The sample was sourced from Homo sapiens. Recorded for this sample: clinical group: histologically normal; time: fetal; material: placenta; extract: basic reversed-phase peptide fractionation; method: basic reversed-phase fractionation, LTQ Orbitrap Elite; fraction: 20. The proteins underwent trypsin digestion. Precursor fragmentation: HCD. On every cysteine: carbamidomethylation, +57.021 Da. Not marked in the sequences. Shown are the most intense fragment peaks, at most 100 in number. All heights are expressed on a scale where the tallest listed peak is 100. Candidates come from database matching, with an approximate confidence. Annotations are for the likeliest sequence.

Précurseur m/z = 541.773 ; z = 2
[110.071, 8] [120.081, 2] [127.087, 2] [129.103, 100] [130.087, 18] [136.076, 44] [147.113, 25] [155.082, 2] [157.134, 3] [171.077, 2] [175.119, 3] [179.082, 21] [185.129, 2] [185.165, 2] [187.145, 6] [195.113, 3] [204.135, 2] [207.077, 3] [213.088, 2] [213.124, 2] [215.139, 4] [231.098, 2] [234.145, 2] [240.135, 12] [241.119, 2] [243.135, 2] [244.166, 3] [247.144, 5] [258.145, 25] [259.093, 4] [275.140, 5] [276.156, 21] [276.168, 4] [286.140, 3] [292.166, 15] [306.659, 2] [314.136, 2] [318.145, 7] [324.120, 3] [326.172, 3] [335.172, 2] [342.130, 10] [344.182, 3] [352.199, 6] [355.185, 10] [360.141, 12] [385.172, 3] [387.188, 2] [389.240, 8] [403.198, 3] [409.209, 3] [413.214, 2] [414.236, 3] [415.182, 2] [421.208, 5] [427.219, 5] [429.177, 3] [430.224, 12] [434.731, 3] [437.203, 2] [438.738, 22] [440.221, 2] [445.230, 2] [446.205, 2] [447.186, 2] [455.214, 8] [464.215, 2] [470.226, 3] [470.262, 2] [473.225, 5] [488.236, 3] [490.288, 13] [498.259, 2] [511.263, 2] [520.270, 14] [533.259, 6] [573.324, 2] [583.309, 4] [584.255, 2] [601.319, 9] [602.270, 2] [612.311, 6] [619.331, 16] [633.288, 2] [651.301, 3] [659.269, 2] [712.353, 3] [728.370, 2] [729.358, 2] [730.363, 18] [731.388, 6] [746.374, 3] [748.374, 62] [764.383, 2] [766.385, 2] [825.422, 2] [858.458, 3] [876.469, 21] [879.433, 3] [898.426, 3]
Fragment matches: y1+ = 147.113, y2+ = 276.156, y3+ = 389.240, y4+ = 490.288, y5+ = 619.331, y6+ = 748.374, y7+ = 876.469, y7++ = 438.738, b1+ = 207.077, b2+ = 335.172, b3+ = 464.215, y1-H2O+ = 129.103, y1-NH3+ = 130.087, y2-H2O+ = 258.145, y5-H2O+ = 601.319, y6-H2O+ = 730.363, y7-H2O+ = 858.458, y7-NH3++ = 430.224, b2-NH3+ = 318.145, b3-H2O+ = 446.205, b3-NH3+ = 447.186, a1+ = 179.082, prec-NH3++ = 533.259, internal-TI-CO = 187.145, internal-ET-H2O = 213.088, internal-TI = 215.139, internal-ET = 231.098, internal-IE = 243.135, internal-EE = 259.093, internal-ETI-H2O = 326.172, internal-EET-H2O = 342.130, internal-ETI = 344.182, internal-EET = 360.141, internal-KEE = 387.188, internal-EETI = 473.225, internal-KEET = 488.236, Y immonium = 136.076
Peptide candidates:
1. (carb)-YKEETIEK 0.99
Mods: carbamylation on the N-terminus
Theoretical neutral mass: 1081.5292 Da
Intensity explained: 70%
Cleavages seen: 7 of 7
Source protein: Large ribosomal subunit protein uL24 (RPL26, P61254)
Position in protein: 135-142
Taxon: Homo sapiens